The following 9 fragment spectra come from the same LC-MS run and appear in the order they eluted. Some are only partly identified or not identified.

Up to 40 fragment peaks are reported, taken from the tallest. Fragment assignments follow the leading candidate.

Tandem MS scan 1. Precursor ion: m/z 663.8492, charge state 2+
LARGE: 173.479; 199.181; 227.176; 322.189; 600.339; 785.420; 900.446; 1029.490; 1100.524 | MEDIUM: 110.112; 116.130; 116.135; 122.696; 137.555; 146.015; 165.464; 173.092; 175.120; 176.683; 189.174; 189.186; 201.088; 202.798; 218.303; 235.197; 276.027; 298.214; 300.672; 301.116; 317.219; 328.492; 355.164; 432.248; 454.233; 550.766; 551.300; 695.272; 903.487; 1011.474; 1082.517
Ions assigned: 317.219 y3 +AVK, 432.248 y4 +D, 600.339 y6 +PA, 300.672 y6^2, 785.420 y8 +GQ, 900.446 y9 +N[Deamidated], 1029.490 y10 +E, 1100.524 y11 +A, 550.766 y11^2, 227.176 b2 +LL, 298.214 b3 +A, 1011.474 y10-H2O, 1082.517 y11-H2O, 199.181 a2, 173.092 int. AE-CO, 201.088 int. AE, 301.116 int. N[Deamidated]GQ, 355.164 int. PADA, 454.233 int. PADAV
Rank 1: LLAEN[Deamidated]GQPADAVK
P(correct): 0.99
Alternative assignments: n/a
Mods: deamidation on N5; Elemental formula: C57H95N15O21; Theoretical neutral mass: 1325.6827 Da; From protein: Tetratricopeptide repeat protein (DVU_1843, Q72AZ7); Observed mass: 1325.684 Da; Stretches of unproven order: G6-Q7, P8-A9, A11-K13

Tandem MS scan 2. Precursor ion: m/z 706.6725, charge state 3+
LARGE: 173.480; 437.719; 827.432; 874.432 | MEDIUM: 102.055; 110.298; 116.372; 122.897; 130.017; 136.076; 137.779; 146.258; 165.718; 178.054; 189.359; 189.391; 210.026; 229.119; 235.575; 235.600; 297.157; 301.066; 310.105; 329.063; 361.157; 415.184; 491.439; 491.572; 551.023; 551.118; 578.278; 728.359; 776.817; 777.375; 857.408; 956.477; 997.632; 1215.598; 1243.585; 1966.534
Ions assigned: 578.278 y5, 777.375 y7 +AQ, 874.432 y8 +P, 437.719 y8^2, 728.359 b6, 827.432 b7 +V, 956.477 b8 +E, 1243.585 b11 +ESA, 857.408 b16^2, 1215.598 a11, 229.119 int. EV, 297.157 int. PAQ, 102.055 imm E
Rank 1: VDEREVVEESAPAQSSEQK with an M+1 precursor
P(correct): 0.90
Alternative assignments: n/a
Mods: none; Elemental formula: C86H141N25O37; Theoretical neutral mass: 2115.9920 Da; From protein: DNA gyrase subunit A (gyrA, Q72G56); Observed mass: 2116.996 Da (M+1 peak); Stretches of unproven order: V1-V6, E9-A11, A13-Q14, E17-K19

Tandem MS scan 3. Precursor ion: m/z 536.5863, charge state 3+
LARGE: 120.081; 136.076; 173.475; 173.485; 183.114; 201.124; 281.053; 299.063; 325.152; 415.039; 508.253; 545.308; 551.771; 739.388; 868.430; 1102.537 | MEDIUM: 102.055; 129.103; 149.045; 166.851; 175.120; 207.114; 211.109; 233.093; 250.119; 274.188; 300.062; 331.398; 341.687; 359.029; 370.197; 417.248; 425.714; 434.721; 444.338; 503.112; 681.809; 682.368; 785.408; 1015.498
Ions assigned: 175.120 y1 +R, 417.248 y3 +IE, 545.308 y4 +Q, 682.368 y5 +H, 341.687 y5^2, 739.388 y6 +G, 370.197 y6^2, 868.430 y7 +E, 434.721 y7^2, 1015.498 y8 +F, 508.253 y8^2, 1102.537 y9 +S, 551.771 y9^2, 425.714 y7-H2O^2, 681.809 y11-NH3^2, 211.109 b2-H2O, 325.152 b3-H2O, 102.055 a1, 201.124 a2, 120.081 imm F, 136.076 imm Y
Rank 1: EVNYSFEGHQIER
P(correct): 0.99
Alternative assignments: n/a
Mods: none; Elemental formula: C70H102N20O24; Theoretical neutral mass: 1606.7376 Da; From protein: Uncharacterized protein (DVU_2427, Q729C4); Observed mass: 1606.737 Da; Stretches of unproven order: E1-Y4, I11-E12

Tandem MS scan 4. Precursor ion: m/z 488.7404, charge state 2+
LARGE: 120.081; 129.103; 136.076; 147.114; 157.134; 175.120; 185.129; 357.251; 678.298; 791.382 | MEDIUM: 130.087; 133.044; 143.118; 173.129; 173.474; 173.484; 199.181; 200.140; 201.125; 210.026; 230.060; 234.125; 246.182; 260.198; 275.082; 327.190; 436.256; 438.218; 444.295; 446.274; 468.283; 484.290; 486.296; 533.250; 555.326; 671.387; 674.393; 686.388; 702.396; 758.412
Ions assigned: 147.114 y1 +K, 246.182 y2 +V, 484.290 y4 +TH, 555.326 y5 +A, 702.396 y6 +F, 275.082 b2 +C[Carbamidomethyl]N, 129.103 y1-H2O, 130.087 y1-NH3, 133.044 a1, 120.081 imm F
Rank 1: C[Carbamidomethyl]NFATHVK
P(correct): 0.90
Alternative assignments: n/a
Mods: carbamidomethylation on C1; Elemental formula: C42H65N13O12S; Theoretical neutral mass: 975.4596 Da; From protein: Uncharacterized protein (DVU_1826, Q72B13); Observed mass: 975.466 Da; Stretches of unproven order: C1-N2, T5-H6

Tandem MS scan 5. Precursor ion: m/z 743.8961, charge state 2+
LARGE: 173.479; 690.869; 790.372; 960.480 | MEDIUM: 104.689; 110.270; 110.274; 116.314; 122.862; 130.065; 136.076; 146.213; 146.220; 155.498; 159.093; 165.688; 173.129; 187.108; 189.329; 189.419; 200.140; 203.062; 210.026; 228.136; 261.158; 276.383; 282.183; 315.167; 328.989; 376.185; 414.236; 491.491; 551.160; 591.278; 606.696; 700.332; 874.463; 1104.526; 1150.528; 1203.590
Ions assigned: 261.158 y2 +NK, 376.185 y3 +N[Deamidated], 591.278 y5 +SQ, 790.372 y8 +GAA, 960.480 y10 +GL, 187.108 b2 +VS, 414.236 b4 +LN, 282.183 b3-H2O, 228.136 int. GLG, 315.167 int. SLN
Rank 1: VSLNIGLGAASQN[Deamidated]NK
P(correct): 0.90
Alternative assignments: VSLNIGLGAASQNN[Deamidated]K (0.10)
Mods: deamidation on N13; Elemental formula: C62H107N19O23; Theoretical neutral mass: 1485.7787 Da; From protein: Large ribosomal subunit protein uL5 (rplE, Q72CG8); Observed mass: 1485.778 Da; Stretches of unproven order: V1-S2, L3-N4, G6-L7, G8-A10, S11-Q12, N14-K15

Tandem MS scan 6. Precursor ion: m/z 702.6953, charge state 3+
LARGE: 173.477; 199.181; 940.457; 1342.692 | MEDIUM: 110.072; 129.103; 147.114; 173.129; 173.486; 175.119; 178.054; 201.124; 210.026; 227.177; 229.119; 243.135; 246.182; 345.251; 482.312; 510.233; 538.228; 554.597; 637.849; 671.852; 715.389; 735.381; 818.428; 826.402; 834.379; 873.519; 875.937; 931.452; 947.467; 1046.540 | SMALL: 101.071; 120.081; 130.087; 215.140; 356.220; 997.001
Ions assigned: 147.114 y1 +K, 246.182 y2 +V, 345.251 y3 +V, 173.129 y3^2, 818.428 y8, 947.467 y9 +E, 1046.540 y10 +V, 1342.692 y13 +PAQ, 671.852 y13^2, 826.402 y16^2 +DGH, 875.937 y17^2 +V, 940.457 y18^2 +E, 997.001 y19^2 +I, 227.177 b2 +LI, 356.220 b3 +E, 129.103 y1-H2O, 130.087 y1-NH3, 215.140 y4-NH3^2, 931.452 y18-H2O^2, 199.181 a2, 201.124 int. TV, 229.119 int. EV, 243.135 int. IE, 101.071 imm Q, 110.072 imm H
Rank 1: LIEVDGHPAQVEDDAATVVK
P(correct): 0.99
Alternative assignments: n/a
Mods: none; Elemental formula: C91H148N24O33; Theoretical neutral mass: 2105.0641 Da; From protein: Glycolate oxidase, subunit GlcD (glcD, Q726S9); Observed mass: 2105.064 Da; Stretches of unproven order: D5-H7, P8-Q10, D13-T17

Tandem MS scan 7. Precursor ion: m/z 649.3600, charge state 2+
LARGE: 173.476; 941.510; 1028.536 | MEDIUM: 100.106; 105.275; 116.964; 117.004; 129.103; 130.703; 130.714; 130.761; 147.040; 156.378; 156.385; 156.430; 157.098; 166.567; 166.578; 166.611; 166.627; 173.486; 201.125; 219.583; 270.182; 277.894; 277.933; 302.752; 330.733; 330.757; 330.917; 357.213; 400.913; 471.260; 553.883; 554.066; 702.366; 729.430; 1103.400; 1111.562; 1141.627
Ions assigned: 729.430 y7, 941.510 y9 +PD, 471.260 y9^2, 1028.536 y10 +S, 1141.627 y11 +L, 157.098 b2 +GV, 270.182 b3 +L, 357.213 b4 +S, 129.103 a2
Rank 1: GVLSPDELAAGLR
P(correct): 0.75
Alternative assignments: n/a
Observed mass: 1296.705 Da

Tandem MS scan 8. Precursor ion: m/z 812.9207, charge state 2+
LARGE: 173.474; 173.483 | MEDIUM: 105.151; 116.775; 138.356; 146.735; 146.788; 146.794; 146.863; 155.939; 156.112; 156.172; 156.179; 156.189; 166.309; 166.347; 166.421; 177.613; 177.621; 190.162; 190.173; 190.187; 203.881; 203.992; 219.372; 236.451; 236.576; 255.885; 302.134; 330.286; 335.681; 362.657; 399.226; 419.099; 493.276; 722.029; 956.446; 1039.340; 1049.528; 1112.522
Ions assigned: 956.446 y8, 1112.522 y10 +GV, 399.226 b4
Rank 1: LGLDLGVASFEDM[Oxidation]LK with an M+1 precursor
P(correct): 0.60
Alternative assignments: n/a
Observed mass: 1623.827 Da (M+1 peak)

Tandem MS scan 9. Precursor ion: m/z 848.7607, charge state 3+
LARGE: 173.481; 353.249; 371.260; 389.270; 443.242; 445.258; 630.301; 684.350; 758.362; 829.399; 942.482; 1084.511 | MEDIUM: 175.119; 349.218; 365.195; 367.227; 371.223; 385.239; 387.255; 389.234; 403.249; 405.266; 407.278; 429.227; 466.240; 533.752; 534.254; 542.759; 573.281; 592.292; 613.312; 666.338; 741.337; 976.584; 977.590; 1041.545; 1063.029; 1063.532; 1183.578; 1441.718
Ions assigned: 175.119 y1 +R, 573.281 b6, 365.195 b7^2 +R, 466.240 b9^2 +TT, 741.337 y13-H2O^2, 1063.029 y19-H2O^2, 1063.532 y19-NH3^2
Rank 1: LTDAATRTTLAGLVRDYFGDAC[Carbamidomethyl]R with an M+1 precursor
P(correct): 0.45
Alternative assignments: n/a
Observed mass: 2543.260 Da (M+1 peak)

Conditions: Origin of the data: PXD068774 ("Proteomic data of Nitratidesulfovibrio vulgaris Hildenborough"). The sample was prepared from Nitratidesulfovibrio vulgaris str. Hildenborough. Cell pellets freeze-thaw lysed, deoxycholate, DTT/IAA, in-solution trypsin digestion, BSA spike, C18 ziptip desalting; nanoLC C18 120-min gradient, Orbitrap Fusion positive mode, CID MS2 in ion trap, label-free. The sample: strain: Hildenborough DSM 644; material: whole cell pellet; treatment: no sulfamethoxazole; dose: 0 µM; medium: hydrogen, acetate, sulfate; time: day 31, late stationary phase; extract: tryptic digest of crude extract. Digestion of the proteins employed trypsin. The mass spectrometer used was Orbitrap Fusion, with HCD as the fragmentation method.